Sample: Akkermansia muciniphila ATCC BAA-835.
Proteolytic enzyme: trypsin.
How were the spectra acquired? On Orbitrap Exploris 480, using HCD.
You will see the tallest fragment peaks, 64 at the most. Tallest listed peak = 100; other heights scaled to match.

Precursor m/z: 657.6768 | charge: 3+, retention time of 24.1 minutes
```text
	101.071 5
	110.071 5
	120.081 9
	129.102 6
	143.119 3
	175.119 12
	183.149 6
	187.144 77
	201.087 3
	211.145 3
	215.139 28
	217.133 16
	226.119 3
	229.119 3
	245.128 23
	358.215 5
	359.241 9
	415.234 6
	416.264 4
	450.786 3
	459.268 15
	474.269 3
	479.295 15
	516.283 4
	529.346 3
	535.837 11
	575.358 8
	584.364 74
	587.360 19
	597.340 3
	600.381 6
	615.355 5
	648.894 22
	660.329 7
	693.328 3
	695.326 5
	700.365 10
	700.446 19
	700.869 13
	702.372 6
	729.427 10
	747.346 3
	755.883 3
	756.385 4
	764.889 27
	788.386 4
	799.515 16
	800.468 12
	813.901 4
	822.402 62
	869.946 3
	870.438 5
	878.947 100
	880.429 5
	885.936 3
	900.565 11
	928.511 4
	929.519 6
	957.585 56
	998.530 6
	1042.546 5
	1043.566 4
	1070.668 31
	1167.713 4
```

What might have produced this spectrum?
1. TIIDESGRTPLQGEDAIR, probability 0.99

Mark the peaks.
175.119 y1, 359.241 y3, 474.269 y4, 660.329 y6, 788.386 y7, 998.530 y9, 700.365 y13(2+), 764.889 y14(2+), 822.402 y15(2+), 878.947 y16(2+), 215.139 b2, 755.883 y14-H2O(2+), 756.385 y14-NH3(2+), 813.901 y15-NH3(2+), 869.946 y16-H2O(2+), 870.438 y16-NH3(2+), 187.144 a2, 183.149 internal PL-CO, 211.145 internal PL, 229.119 internal ID, 101.071 immonium Q, 700.869 y13(2+)+i
Probably co-isolated: FPIGTVIKGQVR, charge 2, m/z 657.90; its peaks: 245.128 b2, 358.215 b3, 415.234 b4, 459.268 y4, 516.283 b5, 587.360 y5, 700.446 y6, 799.515 y7, 900.565 y8, 957.585 y9, 1070.668 y10, 1167.713 y11